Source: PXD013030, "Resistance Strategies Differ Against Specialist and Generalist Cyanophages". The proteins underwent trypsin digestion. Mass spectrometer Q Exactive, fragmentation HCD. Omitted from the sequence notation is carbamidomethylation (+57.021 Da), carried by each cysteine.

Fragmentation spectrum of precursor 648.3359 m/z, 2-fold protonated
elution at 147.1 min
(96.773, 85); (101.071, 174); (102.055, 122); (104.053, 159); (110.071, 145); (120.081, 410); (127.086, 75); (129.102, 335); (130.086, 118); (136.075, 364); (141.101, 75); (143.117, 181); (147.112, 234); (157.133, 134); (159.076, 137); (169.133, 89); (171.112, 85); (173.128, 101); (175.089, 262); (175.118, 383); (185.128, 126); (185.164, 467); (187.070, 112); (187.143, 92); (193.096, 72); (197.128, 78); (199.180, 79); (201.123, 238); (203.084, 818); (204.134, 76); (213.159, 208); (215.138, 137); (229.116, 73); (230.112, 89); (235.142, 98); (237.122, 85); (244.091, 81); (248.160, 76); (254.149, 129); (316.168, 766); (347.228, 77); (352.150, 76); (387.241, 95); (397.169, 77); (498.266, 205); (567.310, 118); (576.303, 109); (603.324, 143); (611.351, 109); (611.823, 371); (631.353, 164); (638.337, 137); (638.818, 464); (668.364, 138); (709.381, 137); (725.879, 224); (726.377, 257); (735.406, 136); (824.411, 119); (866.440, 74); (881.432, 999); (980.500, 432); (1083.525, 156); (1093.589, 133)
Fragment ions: {"147.112": "y1 +K", "248.160": "y2 +T", "347.228": "y3 +V", "567.310": "y5 +GY", "709.381": "y7 +AA", "824.411": "y8 +D", "881.432": "y9 +G", "980.500": "y10 +V", "1093.589": "y11 +L", "203.084": "b2 +MA", "316.168": "b3 +L", "129.102": "y1-18", "130.086": "y1-17", "175.089": "a2", "244.091": "int. GDA", "104.053": "imm(M)", "136.075": "imm(Y)"}
Proposed peptide: MALVGDAAGYVTK, 0.99
Modifications: none | Formula: C57H94N14O18S | Bonds covered: 9 of 12 | Neutral mass: 1294.657 Da | Order taken from the database: M1-A2, G9-Y10